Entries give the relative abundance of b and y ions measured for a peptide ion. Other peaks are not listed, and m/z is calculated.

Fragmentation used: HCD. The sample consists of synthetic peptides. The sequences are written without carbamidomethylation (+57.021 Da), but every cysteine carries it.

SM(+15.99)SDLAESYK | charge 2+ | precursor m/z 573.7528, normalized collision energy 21
147.113 5 y1
235.075 54 b2
310.176 4 y2
322.107 8 b3
397.208 14 y3
437.134 9 b4
526.251 11 y4
530.237 9 y9(2+)
550.218 7 b5
597.288 19 y5
621.255 4 b6
710.372 10 y6
750.297 5 b7
825.399 13 y7
837.329 2 b8
912.431 100 y8
1000.393 2 b9

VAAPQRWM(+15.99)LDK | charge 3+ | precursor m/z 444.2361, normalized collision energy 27
147.113 12 y1
171.113 51 b2
242.150 7 b3
262.140 8 y2
375.224 4 y3
496.753 4 y7(2+)
522.259 1 y4
545.279 100 y8(2+)
580.798 98 y9(2+)
616.316 95 y10(2+)
708.339 1 y5
1089.551 3 y8

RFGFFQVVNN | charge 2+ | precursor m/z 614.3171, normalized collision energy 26
133.061 19 y1
247.104 60 y2
346.172 9 y3
392.200 17 b6(2+)
441.735 24 b7(2+)
508.267 7 b4
548.290 8 b9(2+)
655.335 15 b5
783.394 54 b6
882.462 86 b7
981.531 100 b8
1095.573 20 b9

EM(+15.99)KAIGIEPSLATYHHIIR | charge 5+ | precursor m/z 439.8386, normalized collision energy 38
175.119 48 y1
269.677 16 y4(2+)
277.085 3 b2
280.161 3 y6(3+)
288.203 21 y2
338.206 41 y5(2+)
401.287 36 y3
419.738 9 y6(2+)
470.262 14 y7(2+)
476.217 4 b4
505.780 16 y8(2+)
538.346 100 y4
562.322 2 y9(2+)
589.301 3 b5
646.323 4 b6
675.405 41 y5
759.407 3 b7
838.468 14 y6
888.450 2 b8
939.516 8 y7
1010.553 6 y8

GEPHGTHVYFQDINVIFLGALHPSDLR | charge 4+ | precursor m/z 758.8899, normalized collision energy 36
175.119 25 y1
187.071 6 b2
288.203 100 y2
362.690 6 y6(2+)
408.193 18 b8(2+)
489.725 20 b9(2+)
539.804 10 y10(2+)
563.259 6 b10(2+)
587.315 76 y5
613.338 18 y11(2+)
627.289 8 b11(2+)
669.880 8 y12(2+)
684.802 30 b12(2+)
716.311 25 b7
724.374 43 y6
741.344 6 b13(2+)
776.436 6 y14(2+)
798.365 20 b14(2+)
815.379 18 b8
837.458 21 y7
847.900 17 b15(2+)
908.495 8 y8
965.516 69 y9
978.443 18 b9
1078.600 34 y10
1125.511 9 b10
1225.669 40 y11
1338.753 19 y12

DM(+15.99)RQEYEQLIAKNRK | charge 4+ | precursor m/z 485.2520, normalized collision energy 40
147.113 21 y1
210.089 2 b3(2+)
263.070 34 b2
273.180 5 y4(2+)
274.118 5 b4(2+)
303.214 2 y2
308.698 16 y5(2+)
338.640 3 b5(2+)
365.240 14 y6(2+)
417.257 34 y3
419.171 10 b3
420.171 3 b6(2+)
421.782 16 y7(2+)
485.811 10 y8(2+)
545.352 31 y4
547.229 13 b4
550.333 17 y9(2+)
616.389 100 y5
631.864 12 y10(2+)
676.272 15 b5
729.473 46 y6
839.335 3 b6
842.557 20 y7
968.378 2 b7
970.616 5 y8

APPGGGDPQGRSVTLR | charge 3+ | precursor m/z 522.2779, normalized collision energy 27
169.097 12 b2
507.296 23 y9(2+)
552.241 1 b7
621.831 2 y12(2+)
650.342 7 y13(2+)
698.868 100 y14(2+)

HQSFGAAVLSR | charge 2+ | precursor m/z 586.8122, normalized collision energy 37
175.119 17 y1
262.151 5 y2
266.125 40 b2
353.157 5 b3
375.235 7 y3
474.303 6 y4
545.341 10 y5
616.378 7 y6
673.399 26 y7
699.321 3 b7
798.389 3 b8
820.468 24 y8
907.500 100 y9
1035.558 42 y10

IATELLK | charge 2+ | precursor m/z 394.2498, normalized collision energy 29
147.113 12 y1
185.128 21 b2
260.197 22 y2
373.281 18 y3
415.219 21 b4
502.324 8 y4
528.303 5 b5
603.371 65 y5
674.408 100 y6

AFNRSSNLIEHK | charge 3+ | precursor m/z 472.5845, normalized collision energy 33
147.113 21 y1
219.113 17 b2
245.132 2 b4(2+)
263.653 5 y4(2+)
284.172 73 y2
320.195 6 y5(2+)
389.186 3 b7(2+)
413.214 39 y3
445.728 3 b8(2+)
489.257 9 b4
526.298 70 y4
542.299 4 y9(2+)
576.289 7 b5
599.320 100 y10(2+)
635.320 10 b11(2+)
639.382 25 y5
663.321 22 b6
672.855 58 y11(2+)
753.425 8 y6
777.364 79 b7
890.448 22 b8
927.489 3 y8
1003.532 3 b9
1132.575 5 b10

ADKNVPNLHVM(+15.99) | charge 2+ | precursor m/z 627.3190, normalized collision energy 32
166.053 12 y1
187.071 3 b2
265.122 13 y2
315.166 10 b3
402.181 25 y3
429.209 31 b4
495.262 7 b9(2+)
515.265 7 y4
528.278 25 b5
534.287 9 y9(2+)
544.796 1 b10(2+)
591.800 3 y10(2+)
629.308 4 y5
726.360 100 y6
739.373 2 b7
825.429 15 y7
852.457 6 b8
939.472 17 y8
989.516 4 b9

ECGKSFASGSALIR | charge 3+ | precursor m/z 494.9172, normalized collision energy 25
175.119 12 y1
201.147 4 y3(2+)
236.666 7 y4(2+)
280.182 16 y5(2+)
288.203 33 y2
290.081 10 b2
308.692 7 y6(2+)
352.208 15 y7(2+)
355.152 1 b6(2+)
387.727 3 y8(2+)
390.671 4 b7(2+)
401.287 72 y3
434.187 2 b8(2+)
462.698 2 b9(2+)
472.324 77 y4
475.197 1 b4
506.214 3 b10(2+)
541.732 1 b11(2+)
559.356 64 y5
562.229 2 b5
568.825 4 y11(2+)
597.336 54 y12(2+)
616.378 100 y6
677.351 17 y13(2+)
703.410 96 y7
709.297 3 b6
774.447 17 y8
780.334 8 b7
867.367 2 b8
921.515 2 y9
924.388 1 b9
1008.547 4 y10

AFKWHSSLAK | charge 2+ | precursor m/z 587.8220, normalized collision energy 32
147.113 54 y1
218.150 34 y2
219.113 15 b2
321.682 3 y6(2+)
331.234 5 y3
347.208 8 b3
414.722 7 y7(2+)
418.266 14 y4
422.709 5 b7(2+)
478.769 64 y8(2+)
505.298 51 y5
514.769 5 b9(2+)
533.287 25 b4
552.303 28 y9(2+)
642.357 86 y6
670.346 11 b5
757.378 3 b6
828.436 100 y7
844.410 2 b7
956.531 35 y8
1028.531 14 b9
1103.600 2 y9

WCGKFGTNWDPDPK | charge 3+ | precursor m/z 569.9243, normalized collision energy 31
147.113 10 y1
244.166 100 y2
347.117 5 b2
359.193 2 y3
456.245 24 y4
571.272 3 y5
626.764 3 b10(2+)
681.328 2 y12(2+)
757.352 3 y6
761.343 4 y13(2+)
837.371 1 b7
871.394 2 y7
951.414 2 b8
1029.464 2 y9
1176.532 3 y10
1252.520 2 b10